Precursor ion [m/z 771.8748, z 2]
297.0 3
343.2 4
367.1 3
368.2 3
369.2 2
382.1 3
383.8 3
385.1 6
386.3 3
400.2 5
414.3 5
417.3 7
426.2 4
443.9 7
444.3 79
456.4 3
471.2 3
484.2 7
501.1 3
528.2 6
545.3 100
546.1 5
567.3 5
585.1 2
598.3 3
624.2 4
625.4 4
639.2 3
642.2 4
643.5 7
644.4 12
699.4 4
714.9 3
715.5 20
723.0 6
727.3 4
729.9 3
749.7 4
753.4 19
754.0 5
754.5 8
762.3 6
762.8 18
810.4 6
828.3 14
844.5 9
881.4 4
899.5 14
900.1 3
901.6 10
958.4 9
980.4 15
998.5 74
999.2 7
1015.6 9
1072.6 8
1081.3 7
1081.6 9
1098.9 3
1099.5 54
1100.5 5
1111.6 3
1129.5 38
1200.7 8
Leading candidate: AAEAAGGGGGEAVTPTAR
Estimated probability: 99%
Competing matches: n/a
Modified residues: none
Matched intensity: 77%
Bonds covered: 11 of 17
Species: Prymnesium parvum
Peak identities:
  343.2 b4
  414.3 b5
  426.2 y4-H2O
  444.3 y4
  471.2 b6
  545.3 y5
  567.3 b8-H2O
  642.2 b9
  644.4 y6
  699.4 b10
  715.5 y7
  762.8 precursor-H2O 2+
  810.4 b11-H2O
  828.3 b11
  844.5 y8
  881.4 b12-H2O
  899.5 b12
  901.6 y9
  958.4 y10
  980.4 b13-H2O
  998.5 b13
  1015.6 y11
  1072.6 y12
  1081.6 b14-H2O
  1099.5 b14
  1100.5 b14 isotope
  1111.6 y13-H2O
  1129.5 y13
  1200.7 y14

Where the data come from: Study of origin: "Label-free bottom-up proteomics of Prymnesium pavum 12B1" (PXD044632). This sample is of Prymnesium parvum origin. Experimental condition: strain: 12B1; material: lyophilized cell pellet; extract: tryptic peptides (urea/SDS lysate). The enzyme used for digestion was trypsin. Acquisition details: instrument Orbitrap Fusion, fragmentation CID. Fragment tolerance: 0.5 m/z.